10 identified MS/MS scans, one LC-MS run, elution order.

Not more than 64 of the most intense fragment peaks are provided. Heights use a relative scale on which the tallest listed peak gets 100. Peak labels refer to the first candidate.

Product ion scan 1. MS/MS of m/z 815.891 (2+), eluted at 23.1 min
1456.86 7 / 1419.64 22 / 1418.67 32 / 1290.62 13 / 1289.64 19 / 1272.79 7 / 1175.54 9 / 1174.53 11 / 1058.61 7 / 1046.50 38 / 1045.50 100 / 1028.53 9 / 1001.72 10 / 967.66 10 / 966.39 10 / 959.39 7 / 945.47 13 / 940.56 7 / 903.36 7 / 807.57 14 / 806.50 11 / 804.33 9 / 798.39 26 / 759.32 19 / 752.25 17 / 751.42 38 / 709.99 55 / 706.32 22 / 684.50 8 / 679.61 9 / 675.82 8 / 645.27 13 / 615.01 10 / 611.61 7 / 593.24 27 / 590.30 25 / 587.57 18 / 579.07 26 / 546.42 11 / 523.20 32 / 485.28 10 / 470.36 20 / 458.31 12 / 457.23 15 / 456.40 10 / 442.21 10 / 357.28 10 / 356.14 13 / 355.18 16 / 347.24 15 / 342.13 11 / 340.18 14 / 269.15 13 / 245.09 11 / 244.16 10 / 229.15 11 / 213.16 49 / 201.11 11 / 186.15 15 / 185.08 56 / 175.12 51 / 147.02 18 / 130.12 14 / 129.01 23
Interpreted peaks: 175.12 [y1] | 593.24 [y5] | 706.32 [y6] | 1045.50 [y9] | 523.20 [y9²⁺] | 1174.53 [y10] | 1289.64 [y11] | 645.27 [y11²⁺] | 1418.67 [y12] | 709.99 [y12²⁺] | 759.32 [y13²⁺] | 213.16 [b2] | 342.13 [b3] | 457.23 [b4] | 1028.53 [y9-NH3] | 185.08 [a2] | 1046.50 [y9 iso1] | 1175.54 [y10 iso1] | 1290.62 [y11 iso1] | 1419.64 [y12 iso1]
ID: IVEDEPNKICEADR (0.90)

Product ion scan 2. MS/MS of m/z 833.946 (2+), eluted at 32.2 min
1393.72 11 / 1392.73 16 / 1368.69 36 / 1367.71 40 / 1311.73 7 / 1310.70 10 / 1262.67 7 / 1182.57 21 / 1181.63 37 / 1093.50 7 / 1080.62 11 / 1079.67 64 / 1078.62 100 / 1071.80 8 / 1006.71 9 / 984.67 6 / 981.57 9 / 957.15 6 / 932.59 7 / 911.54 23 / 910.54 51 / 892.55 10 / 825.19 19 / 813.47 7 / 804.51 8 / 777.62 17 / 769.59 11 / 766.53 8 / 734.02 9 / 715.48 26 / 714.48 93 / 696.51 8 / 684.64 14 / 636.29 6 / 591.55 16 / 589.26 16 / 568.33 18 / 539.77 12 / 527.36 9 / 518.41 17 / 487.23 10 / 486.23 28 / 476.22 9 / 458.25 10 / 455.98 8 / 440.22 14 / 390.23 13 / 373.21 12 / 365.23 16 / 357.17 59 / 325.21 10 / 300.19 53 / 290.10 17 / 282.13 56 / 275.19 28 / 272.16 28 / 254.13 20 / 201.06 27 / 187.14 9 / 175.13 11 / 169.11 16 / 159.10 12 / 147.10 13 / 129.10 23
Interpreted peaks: 147.10 [y1] | 275.19 [y2] | 390.23 [y3] | 518.41 [y4] | 714.48 [y6] | 813.47 [y7] | 910.54 [y8] | 455.98 [y8²⁺] | 981.57 [y9] | 1078.62 [y10] | 539.77 [y10²⁺] | 1181.63 [y11] | 591.55 [y11²⁺] | 1310.70 [y12] | 1367.71 [y13] | 684.64 [y13²⁺] | 734.02 [y14²⁺] | 777.62 [y15²⁺] | 201.06 [b2] | 300.19 [b3] | 357.17 [b4] | 486.23 [b5] | 589.26 [b6] | 1392.73 [b14] | 129.10 [y1-H2O] | 373.21 [y3-NH3] | 696.51 [y6-H2O] | 892.55 [y8-H2O] | 282.13 [b3-H2O] | 272.16 [a3] | 458.25 [a5] | 825.19 [p-H2O²⁺] | 487.23 [b5 iso1] | 715.48 [y6 iso1] | 911.54 [y8 iso1] | 1079.67 [y10 iso1] | 1182.57 [y11 iso1] | 1311.73 [y12 iso1] | 1368.69 [y13 iso1] | 1393.72 [b14 iso1]
ID: [+42.0106]-ASVGECPAPVPVKDKK (0.90)

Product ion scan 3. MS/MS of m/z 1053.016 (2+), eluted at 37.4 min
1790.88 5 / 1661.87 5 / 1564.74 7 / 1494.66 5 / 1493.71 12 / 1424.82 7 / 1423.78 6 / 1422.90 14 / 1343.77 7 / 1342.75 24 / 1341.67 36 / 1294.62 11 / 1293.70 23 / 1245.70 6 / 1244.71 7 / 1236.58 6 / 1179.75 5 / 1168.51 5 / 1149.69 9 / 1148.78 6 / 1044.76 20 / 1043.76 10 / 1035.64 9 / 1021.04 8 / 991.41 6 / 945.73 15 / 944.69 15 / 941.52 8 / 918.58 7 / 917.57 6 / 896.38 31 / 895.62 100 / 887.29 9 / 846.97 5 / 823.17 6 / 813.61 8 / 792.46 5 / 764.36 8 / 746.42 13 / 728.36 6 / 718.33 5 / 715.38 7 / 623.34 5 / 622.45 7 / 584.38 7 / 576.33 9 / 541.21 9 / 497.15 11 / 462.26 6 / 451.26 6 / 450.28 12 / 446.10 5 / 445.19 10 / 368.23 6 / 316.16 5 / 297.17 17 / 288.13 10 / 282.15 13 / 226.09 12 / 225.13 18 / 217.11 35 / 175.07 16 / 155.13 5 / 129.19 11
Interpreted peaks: 175.07 [y1] | 1244.71 [y10] | 1341.67 [y11] | 225.13 [b2] | 282.15 [b3] | 445.19 [b4] | 576.33 [b5] | 764.36 [b7] | 1424.82 [y12-H2O] | 746.42 [b7-H2O] | 1043.76 [p-H2O²⁺] | 1044.76 [p-NH3²⁺] | 1245.70 [y10 iso1] | 1342.75 [y11 iso1]
ID: SHGYMSTPPPVKEYLQDR (0.90)
PTMs: none; Explained intensity: 26%; Order taken from the database: S1-H2, S6-T7, P9-D17

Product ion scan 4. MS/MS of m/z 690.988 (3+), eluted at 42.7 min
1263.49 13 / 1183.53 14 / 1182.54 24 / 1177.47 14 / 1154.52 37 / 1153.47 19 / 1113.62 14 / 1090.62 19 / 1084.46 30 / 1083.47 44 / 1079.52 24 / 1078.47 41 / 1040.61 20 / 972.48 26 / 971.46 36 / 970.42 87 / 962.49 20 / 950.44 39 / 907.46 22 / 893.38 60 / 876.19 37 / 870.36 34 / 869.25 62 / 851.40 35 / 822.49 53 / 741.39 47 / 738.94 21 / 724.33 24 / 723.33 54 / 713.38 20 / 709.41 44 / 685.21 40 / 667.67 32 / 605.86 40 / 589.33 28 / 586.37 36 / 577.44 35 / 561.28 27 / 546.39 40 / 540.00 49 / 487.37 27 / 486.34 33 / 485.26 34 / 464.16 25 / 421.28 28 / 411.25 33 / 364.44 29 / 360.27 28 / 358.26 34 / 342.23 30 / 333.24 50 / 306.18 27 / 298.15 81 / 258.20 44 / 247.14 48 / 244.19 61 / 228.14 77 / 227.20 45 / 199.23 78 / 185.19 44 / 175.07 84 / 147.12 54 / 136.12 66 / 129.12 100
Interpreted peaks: 175.07 [y1] | 586.37 [y4] | 723.33 [y5] | 822.49 [y6] | 893.38 [y7] | 1078.47 [y9] | 540.00 [y9²⁺] | 360.27 [y9³⁺] | 1177.47 [y10] | 589.33 [y10²⁺] | 421.28 [b3 or y3-H2O] | 685.21 [p-H2O³⁺] | 136.12 [imm(Y)] | 724.33 [y5 iso1] | 1079.52 [y9 iso1]
ID: QYESQEEVGQAVHFYTR (0.98)
PTMs: none; Explained intensity: 25%; Order taken from the database: Q1-E7, G9-Q10, F14-T16

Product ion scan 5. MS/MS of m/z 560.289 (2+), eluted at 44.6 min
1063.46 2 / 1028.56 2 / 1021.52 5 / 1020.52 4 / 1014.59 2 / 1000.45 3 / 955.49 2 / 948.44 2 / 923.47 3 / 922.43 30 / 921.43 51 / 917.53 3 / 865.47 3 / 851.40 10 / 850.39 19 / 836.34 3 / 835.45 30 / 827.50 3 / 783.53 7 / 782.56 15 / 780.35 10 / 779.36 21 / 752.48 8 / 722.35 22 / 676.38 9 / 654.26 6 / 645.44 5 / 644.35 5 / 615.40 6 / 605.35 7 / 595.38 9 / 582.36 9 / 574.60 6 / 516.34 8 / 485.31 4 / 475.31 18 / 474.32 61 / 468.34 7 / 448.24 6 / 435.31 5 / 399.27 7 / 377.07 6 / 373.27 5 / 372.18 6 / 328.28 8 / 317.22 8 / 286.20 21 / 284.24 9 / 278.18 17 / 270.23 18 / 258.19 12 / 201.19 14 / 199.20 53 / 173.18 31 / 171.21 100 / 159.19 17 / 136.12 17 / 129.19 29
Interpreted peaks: 278.18 [y2] | 474.32 [y4] | 605.35 [y5] | 676.38 [y6] | 779.36 [y7] | 850.39 [y8] | 921.43 [y9] | 1020.52 [y10] | 199.20 [b2] | 270.23 [b3] | 129.19 [y1-H2O] | 955.49 [b10-H2O] | 171.21 [a2] | 475.31 [y4 iso1] | 780.35 [y7 iso1] | 851.40 [y8 iso1] | 922.43 [y9 iso1]
ID: VVAACAMPVMK (0.90)

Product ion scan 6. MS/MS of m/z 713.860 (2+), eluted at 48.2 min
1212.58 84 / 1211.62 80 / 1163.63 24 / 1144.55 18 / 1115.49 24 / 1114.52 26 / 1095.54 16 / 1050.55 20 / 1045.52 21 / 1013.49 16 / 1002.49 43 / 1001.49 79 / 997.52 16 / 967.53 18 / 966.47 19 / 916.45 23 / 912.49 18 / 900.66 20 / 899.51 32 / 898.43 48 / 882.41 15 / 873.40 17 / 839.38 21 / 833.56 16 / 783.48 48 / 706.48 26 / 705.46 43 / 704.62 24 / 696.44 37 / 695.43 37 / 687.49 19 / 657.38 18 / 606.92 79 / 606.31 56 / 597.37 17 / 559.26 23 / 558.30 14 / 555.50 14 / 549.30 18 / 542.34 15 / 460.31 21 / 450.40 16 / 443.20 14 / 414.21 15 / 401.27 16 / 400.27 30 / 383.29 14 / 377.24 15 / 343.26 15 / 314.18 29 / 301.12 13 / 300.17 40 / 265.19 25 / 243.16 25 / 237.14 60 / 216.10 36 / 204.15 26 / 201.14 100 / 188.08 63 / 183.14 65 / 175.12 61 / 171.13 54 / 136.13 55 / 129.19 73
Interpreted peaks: 450.40 [y3] | 549.30 [y4] | 696.44 [y5] | 783.48 [y6] | 898.43 [y7] | 1001.49 [y8] | 1114.52 [y9] | 1211.62 [y10] | 606.31 [y10²⁺] | 216.10 [b2] | 129.19 [y1-H2O] | 188.08 [a2] | 899.51 [y7 iso1] | 1002.49 [y8 iso1]
ID: NTPLCDSFVFRK (0.90)

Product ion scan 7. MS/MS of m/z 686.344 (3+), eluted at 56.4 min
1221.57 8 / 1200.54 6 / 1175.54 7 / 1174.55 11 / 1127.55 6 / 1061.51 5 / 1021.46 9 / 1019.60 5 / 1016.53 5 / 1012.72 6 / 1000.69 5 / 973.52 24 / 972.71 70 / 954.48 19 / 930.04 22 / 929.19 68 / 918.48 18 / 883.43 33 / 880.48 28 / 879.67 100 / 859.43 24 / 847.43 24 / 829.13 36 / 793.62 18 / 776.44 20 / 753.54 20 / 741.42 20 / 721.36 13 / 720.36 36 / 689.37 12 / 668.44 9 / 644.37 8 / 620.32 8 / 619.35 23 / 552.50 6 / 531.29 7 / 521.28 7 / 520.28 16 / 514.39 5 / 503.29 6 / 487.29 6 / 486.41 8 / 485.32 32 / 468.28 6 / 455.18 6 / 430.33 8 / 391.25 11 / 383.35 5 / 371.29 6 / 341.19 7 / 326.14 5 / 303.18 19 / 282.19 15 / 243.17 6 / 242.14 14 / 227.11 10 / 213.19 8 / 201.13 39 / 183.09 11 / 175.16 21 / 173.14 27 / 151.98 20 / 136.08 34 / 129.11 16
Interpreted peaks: 175.16 [y1] | 391.25 [y3] | 520.28 [y4] | 619.35 [y5] | 720.36 [y6] | 883.43 [y7] | 954.48 [y8] | 793.62 [y13²⁺] | 829.13 [y14²⁺] | 879.67 [y15²⁺] | 929.19 [y16²⁺] | 972.71 [y17²⁺] | 201.13 [b2] | 552.50 [b10²⁺] | 1174.55 [b11] | 503.29 [y4-NH3] | 183.09 [b2-H2O] | 282.19 [b3-H2O] | 383.35 [b4-H2O] | 173.14 [a2] | 136.08 [imm(Y)] | 521.28 [y4 iso1] | 620.32 [y5 iso1] | 721.36 [y6 iso1] | 1175.54 [b11 iso1]
ID: LSVTATRENMAYTVECLR (0.90)

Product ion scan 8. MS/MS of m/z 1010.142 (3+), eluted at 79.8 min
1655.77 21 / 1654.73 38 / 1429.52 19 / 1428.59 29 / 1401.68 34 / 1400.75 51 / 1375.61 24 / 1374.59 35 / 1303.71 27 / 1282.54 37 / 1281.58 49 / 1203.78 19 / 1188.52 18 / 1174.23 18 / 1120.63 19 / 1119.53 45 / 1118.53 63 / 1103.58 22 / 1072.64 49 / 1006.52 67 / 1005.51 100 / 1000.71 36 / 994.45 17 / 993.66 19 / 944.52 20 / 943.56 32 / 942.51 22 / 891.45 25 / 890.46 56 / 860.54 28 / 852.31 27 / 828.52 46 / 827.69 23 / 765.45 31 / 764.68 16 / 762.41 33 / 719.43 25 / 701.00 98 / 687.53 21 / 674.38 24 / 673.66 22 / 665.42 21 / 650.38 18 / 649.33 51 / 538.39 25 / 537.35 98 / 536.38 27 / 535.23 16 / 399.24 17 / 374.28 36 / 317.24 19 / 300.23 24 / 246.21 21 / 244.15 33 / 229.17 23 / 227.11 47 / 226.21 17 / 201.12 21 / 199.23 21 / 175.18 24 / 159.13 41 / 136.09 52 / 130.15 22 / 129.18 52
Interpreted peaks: 175.18 [y1] | 246.21 [y2] | 317.24 [y3] | 535.23 [y5] | 649.33 [y6] | 762.41 [y7] | 890.46 [y8] | 1005.51 [y9] | 1118.53 [y10] | 1281.58 [y11] | 1428.59 [y12] | 1654.73 [y14] | 244.15 [b2] | 1188.52 [b11] | 1374.59 [b12] | 229.17 [y2-NH3] | 300.23 [y3-NH3] | 226.21 [b2-H2O] | 227.11 [b2-NH3] | 136.09 [imm(Y)] | 159.13 [imm(W)] | 650.38 [y6 iso1] | 891.45 [y8 iso1] | 1006.52 [y9 iso1] | 1119.53 [y10 iso1] | 1282.54 [y11 iso1] | 1375.61 [b12 iso1] | 1429.52 [y12 iso1] | 1655.77 [y14 iso1]
ID: KDQEENKGATSWPEFYIDQLNSMAAR (0.99)
PTMs: none; Explained intensity: 49%; Order taken from the database: K1-D2, Q3-S11, P13-E14, S22-M23

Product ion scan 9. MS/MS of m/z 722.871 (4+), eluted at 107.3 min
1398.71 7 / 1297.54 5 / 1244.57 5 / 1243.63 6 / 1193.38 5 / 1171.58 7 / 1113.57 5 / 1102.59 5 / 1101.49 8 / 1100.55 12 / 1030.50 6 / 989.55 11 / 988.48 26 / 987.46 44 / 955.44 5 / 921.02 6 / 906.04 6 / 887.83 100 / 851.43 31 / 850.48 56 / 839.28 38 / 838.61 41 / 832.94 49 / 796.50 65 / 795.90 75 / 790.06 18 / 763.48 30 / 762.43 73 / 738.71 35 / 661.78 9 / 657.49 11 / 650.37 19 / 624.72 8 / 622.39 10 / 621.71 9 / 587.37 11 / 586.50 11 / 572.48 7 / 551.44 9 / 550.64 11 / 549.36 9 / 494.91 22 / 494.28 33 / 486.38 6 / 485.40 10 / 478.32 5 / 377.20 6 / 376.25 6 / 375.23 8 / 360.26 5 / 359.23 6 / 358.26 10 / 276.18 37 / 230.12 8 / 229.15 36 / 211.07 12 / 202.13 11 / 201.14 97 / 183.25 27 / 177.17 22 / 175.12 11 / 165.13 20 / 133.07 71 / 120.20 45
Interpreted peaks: 175.12 [y1] | 375.23 [y3] | 478.32 [y4] | 549.36 [y5] | 650.37 [y6] | 850.48 [y8] | 987.46 [y9] | 494.28 [y9²⁺] | 1100.55 [y10] | 1171.58 [y11] | 586.50 [y11²⁺] | 921.02 [y18²⁺] | 1193.38 [y23²⁺] | 795.90 [y23³⁺] | 838.61 [y24³⁺] | 887.83 [y25³⁺] | 229.15 [b2] | 376.25 [b3] | 211.07 [b2-H2O] | 1030.50 [b9-H2O] | 201.14 [a2] | 358.26 [y3-NH3 or b3-H2O] | 738.71 [y21³⁺ or b13²⁺] | 762.43 [y22³⁺ or y15-H2O²⁺] | 120.20 [imm(F)] | 851.43 [y8 iso1] | 988.48 [y9 iso1] | 1101.49 [y10 iso1]
ID: EVFQTASERVEAEGLAALHSLTACLSR (0.90)

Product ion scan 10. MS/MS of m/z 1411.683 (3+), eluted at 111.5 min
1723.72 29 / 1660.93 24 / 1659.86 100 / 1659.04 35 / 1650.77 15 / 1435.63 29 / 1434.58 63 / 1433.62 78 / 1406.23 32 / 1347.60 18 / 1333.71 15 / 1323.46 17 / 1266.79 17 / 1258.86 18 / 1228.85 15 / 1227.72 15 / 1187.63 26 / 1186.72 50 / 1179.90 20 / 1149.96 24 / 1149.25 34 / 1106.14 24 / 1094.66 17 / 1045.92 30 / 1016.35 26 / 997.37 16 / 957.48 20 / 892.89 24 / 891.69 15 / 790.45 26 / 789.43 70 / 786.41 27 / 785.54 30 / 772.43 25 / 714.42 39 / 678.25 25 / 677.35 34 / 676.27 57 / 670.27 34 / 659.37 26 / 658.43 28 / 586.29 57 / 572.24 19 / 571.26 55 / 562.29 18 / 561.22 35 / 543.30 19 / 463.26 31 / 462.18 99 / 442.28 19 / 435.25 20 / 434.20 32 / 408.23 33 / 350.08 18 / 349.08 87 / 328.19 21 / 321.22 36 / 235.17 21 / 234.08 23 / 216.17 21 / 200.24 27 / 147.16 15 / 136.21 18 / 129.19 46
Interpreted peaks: 147.16 [y1] | 234.08 [y2] | 321.22 [y3] | 408.23 [y4] | 571.26 [y5] | 670.27 [y6] | 1433.62 [y13] | 1045.92 [y19²⁺] | 1266.79 [y23²⁺] | 1659.04 [y30²⁺] | 1149.25 [y31³⁺] | 1186.72 [y32³⁺] | 1333.71 [y36³⁺] | 349.08 [b3] | 462.18 [b4] | 561.22 [b5] | 676.27 [b6] | 789.43 [b7] | 1258.86 [b23²⁺] | 216.17 [y2-H2O] | 772.43 [b7-NH3] | 434.20 [a4] | 543.30 [b5-H2O or b10²⁺] | 1106.14 [b30³⁺ or y30³⁺] | 136.21 [imm(Y)] | 350.08 [b3 iso1] | 463.26 [b4 iso1] | 572.24 [y5 iso1] | 790.45 [b7 iso1] | 1434.58 [y13 iso1]
ID: SFNIVDIKPANMEELTEVITAAEFHPNSCNTFVYSSSK (0.90)

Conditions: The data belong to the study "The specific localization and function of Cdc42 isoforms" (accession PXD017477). Derived from Homo sapiens. Sample details: strain: HEK; material: cell lysate; extract: GFP-Trap immunoprecipitation, on-bead trypsin/LysC digest; time: 2 days after transfection. Protease used: trypsin. The peptide ions were fragmented by HCD; the mass spectrometer was Orbitrap Fusion. Fragments were measured at unit resolution, so match them within 0.5 m/z.